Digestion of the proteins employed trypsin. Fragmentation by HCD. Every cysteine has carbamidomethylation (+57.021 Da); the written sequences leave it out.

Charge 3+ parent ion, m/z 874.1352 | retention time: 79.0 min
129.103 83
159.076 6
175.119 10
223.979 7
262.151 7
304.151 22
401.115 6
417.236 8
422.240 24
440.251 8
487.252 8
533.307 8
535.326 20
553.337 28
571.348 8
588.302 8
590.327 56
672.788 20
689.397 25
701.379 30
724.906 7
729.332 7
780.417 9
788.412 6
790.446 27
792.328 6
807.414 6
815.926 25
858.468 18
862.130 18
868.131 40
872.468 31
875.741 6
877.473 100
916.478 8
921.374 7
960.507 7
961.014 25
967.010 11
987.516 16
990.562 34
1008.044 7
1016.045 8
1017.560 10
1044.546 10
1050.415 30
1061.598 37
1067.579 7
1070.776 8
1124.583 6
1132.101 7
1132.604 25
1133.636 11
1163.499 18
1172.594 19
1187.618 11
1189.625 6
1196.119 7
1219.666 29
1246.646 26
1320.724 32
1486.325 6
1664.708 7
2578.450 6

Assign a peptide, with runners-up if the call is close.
{"KTQETLSQAGQKTSAALSTVGSAISR": "99%"}

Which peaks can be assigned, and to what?
159.076	internal SA
175.119	y1
262.151	y2
487.252	b4
533.307	y5
588.302	b5
590.327	y6
689.397	y7
701.379	b6
724.906	y15²⁺
780.417	b15²⁺
788.412	b7
790.446	y8
807.414	b16-NH3²⁺
815.926	b16²⁺
868.131	precursor-H2O³⁺
872.468	b17²⁺
877.473	y9
916.478	b8
960.507	y20²⁺
987.516	b9
990.562	y10
1008.044	y21-H2O²⁺
1016.045	b20²⁺
1044.546	b10
1061.598	y11
1067.579	y22²⁺
1132.101	y23²⁺
1172.594	b11
1187.618	y24-NH3²⁺
1196.119	y24²⁺
1219.666	y13
1246.646	y25²⁺
1320.724	y14

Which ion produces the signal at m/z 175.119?
mz=175.119; ion=y1; description=the last residue (R), charge 1+